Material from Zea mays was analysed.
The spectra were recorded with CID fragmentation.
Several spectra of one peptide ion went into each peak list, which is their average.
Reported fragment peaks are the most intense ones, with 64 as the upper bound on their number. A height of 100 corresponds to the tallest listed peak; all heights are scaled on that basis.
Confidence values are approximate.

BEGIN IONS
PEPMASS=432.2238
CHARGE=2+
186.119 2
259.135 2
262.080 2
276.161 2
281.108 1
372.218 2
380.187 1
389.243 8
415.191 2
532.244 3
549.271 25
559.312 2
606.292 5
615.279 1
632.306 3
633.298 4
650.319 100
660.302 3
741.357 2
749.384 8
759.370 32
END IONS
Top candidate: NVTC[Carbamidomethyl]LTR [0.99]
Mods: carbamidomethylation on C4 | Theoretical neutral mass: 862.4331 Da | Explained intensity: 74% | Bond coverage: 5 of 6 | Protein: Malate dehydrogenase, cytoplasmic (Q08062) | Organism: Zea mays | Order taken from the database: T6-R7
Annotation:
* 276.161 = y2
* 389.243 = y3
* 549.271 = y4
* 650.319 = y5
* 749.384 = y6
* 259.135 = y2-NH3
* 372.218 = y3-NH3
* 532.244 = y4-NH3
* 632.306 = y5-H2O
* 186.119 = a2
* 262.080 = int(TC[Carbamidomethyl])